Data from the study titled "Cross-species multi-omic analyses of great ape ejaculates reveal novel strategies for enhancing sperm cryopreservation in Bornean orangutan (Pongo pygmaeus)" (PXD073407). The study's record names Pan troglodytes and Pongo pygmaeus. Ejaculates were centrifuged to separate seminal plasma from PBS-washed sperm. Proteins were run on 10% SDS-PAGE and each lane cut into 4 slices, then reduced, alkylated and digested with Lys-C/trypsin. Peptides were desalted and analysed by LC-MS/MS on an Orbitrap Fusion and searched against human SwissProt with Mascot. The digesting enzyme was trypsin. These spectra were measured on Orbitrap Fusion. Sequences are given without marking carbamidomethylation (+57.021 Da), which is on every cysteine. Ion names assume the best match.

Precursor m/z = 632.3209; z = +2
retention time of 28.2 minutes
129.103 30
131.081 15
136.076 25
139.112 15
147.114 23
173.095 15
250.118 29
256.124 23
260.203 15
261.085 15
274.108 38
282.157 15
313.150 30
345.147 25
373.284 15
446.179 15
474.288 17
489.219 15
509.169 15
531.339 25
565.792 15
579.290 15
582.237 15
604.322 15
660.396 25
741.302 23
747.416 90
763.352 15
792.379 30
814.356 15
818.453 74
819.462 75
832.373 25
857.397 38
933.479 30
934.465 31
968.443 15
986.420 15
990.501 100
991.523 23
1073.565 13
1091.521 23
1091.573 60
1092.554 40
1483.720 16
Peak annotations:
147.114: y1
260.203: y2
373.284: y3
660.396: y6
747.416: y7
818.453: y8
933.479: y9
990.501: y10
1091.573: y11
173.095: b2
129.103: y1-H2O
1073.565: y11-H2O
256.124: b3-H2O
313.150: b4-H2O
819.462: y8 isotope
Putative peptide: ATTGDASESALLK (confidence 0.90)
Chemical formula: C52H90N14O22
Calculated monoisotopic mass: 1262.6354 Da
Error: -6.5 ppm
Share of listed intensity explained: 49%
Bond coverage: 9 of 12
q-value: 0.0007